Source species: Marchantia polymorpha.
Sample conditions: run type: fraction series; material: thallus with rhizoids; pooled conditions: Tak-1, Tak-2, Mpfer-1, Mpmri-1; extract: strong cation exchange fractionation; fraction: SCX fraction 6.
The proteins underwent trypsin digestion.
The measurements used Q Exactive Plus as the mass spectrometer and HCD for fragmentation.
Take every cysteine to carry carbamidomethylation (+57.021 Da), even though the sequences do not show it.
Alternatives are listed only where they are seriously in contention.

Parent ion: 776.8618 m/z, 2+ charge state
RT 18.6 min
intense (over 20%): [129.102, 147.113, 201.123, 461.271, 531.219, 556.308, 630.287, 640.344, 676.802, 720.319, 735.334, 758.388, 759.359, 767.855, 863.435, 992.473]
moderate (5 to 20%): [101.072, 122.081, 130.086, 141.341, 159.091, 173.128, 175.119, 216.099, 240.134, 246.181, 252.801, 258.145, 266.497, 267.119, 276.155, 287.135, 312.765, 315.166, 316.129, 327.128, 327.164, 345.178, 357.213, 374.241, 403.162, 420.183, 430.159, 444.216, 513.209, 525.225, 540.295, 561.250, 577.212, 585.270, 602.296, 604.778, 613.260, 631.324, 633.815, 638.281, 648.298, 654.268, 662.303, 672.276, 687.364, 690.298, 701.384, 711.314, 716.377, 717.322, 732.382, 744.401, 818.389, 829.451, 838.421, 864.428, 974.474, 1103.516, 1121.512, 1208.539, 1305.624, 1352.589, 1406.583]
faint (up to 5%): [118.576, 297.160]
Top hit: LSGSSEEKPSSGMEK
P(correct): 99%
Alternative assignments: nothing close
PTMs: none
Calculated mass: 1551.7087 Da
Share of listed intensity explained: 54%
Backbone bonds with an ion: 11 of 14
Taxon: Marchantia polymorpha
Neutral mass: 1551.709 Da
Interpreted peaks: {"y1-H2O": 129.102, "y1-NH3": 130.086, "y1": 147.113, "a2": 173.128, "b2": 201.123, "b3-H2O": 240.134, "b3": 258.145, "y2": 276.155, "b4-H2O": 327.164, "b4": 345.178, "b6": 561.250, "y11++": 604.778, "b13-H2O++": 630.287, "y6": 638.281, "y12++": 648.298, "a7": 662.303, "b7-H2O": 672.276, "y13++": 676.802, "b7": 690.298, "y14-H2O++": 711.314, "y7-H2O": 717.322, "y14++": 720.319, "y7": 735.334, "precursor-H2O++": 767.855, "b8": 818.389, "y8": 863.435, "y9": 992.473, "y10-H2O": 1103.516, "y10": 1121.512, "y11": 1208.539, "y13": 1352.589}